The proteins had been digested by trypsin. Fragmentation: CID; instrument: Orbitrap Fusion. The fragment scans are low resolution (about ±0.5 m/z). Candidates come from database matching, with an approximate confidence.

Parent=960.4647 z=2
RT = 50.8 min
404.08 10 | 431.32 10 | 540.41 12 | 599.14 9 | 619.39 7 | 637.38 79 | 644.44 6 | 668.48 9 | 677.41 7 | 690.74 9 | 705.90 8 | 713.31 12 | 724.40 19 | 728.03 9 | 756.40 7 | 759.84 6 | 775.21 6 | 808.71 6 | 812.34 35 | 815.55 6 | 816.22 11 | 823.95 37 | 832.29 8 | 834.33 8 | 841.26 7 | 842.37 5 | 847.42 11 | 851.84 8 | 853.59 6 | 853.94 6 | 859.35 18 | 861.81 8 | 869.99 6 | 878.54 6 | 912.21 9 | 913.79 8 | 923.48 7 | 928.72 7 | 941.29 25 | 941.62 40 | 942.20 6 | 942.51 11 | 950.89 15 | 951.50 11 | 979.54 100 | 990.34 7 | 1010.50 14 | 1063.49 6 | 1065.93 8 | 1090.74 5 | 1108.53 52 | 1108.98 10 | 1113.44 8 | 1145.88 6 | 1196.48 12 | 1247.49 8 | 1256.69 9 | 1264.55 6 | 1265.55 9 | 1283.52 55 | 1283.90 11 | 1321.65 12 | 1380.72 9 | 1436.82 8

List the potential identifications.
SDAPIDGGVEPASSPPPQAK [99%]

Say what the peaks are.
540.41 is y5 | 637.38 is y6 | 724.40 is y7 | 979.54 is y10 | 1108.53 is y11 | 1264.55 is y13 | 1321.65 is y14 | 1436.82 is y15 | 823.95 is y17++ | 859.35 is y18++ | 599.14 is b6 | 713.31 is b8 | 812.34 is b9 | 941.62 is b10 | 1196.48 is b13 | 1283.52 is b14 | 1380.72 is b15 | 619.39 is y6-H2O | 1247.49 is y13-NH3 | 923.48 is b10-H2O | 1265.55 is b14-H2O | 1010.50 is a11 | 951.50 is prec-H2O++